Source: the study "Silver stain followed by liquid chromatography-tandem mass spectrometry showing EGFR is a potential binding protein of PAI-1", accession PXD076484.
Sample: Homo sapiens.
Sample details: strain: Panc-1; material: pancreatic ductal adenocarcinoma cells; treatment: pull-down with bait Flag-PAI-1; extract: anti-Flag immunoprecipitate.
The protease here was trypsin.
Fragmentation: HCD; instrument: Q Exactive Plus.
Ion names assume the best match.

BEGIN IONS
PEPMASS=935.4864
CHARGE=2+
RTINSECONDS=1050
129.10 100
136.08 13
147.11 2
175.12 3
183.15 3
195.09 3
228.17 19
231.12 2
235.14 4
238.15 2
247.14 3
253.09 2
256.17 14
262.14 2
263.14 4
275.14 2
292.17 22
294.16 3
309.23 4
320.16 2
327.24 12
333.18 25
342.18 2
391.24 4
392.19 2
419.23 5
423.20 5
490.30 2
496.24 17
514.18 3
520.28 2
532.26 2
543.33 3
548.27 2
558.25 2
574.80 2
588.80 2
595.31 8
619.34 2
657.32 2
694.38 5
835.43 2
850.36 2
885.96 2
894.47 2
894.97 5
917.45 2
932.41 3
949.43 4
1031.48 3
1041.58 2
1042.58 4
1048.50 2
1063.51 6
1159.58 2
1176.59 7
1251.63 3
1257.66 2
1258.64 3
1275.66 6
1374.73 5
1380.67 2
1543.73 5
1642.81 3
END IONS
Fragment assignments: {"333.18": "y3", "496.24": "y4", "595.31": "y5", "694.38": "y6", "1251.63": "y11", "1380.67": "y12", "1543.73": "y13", "1642.81": "y14", "885.96": "y15++", "228.17": "b2", "327.24": "b3", "490.30": "b4", "619.34": "b5", "835.43": "b7", "1063.51": "b9", "532.26": "b9++", "1176.59": "b10", "588.80": "b10++", "1275.66": "b11", "1374.73": "b12", "309.23": "b3-H2O", "1159.58": "b10-NH3", "1257.66": "b11-H2O", "1258.64": "b11-NH3", "235.14": "internal-VY-CO", "263.14": "internal-VY", "292.17": "internal-YK", "342.18": "internal-NNI", "391.24": "internal-KVY", "392.19": "internal-VYE", "520.28": "internal-KVYE", "136.08": "imm Y"}
First choice: VKVYETDNNIVVYKGE (99%)
Modifications: none; Theoretical neutral mass: 1868.9520 Da; Precursor error: +3.3 ppm; From protein: 6-pyruvoyl tetrahydrobiopterin synthase (PTS, Q03393); Position in protein: 130-145; Taxon: Homo sapiens; Measured neutral mass: 1868.958 Da; Residues the ladder does not order: T6-D7, K14-E16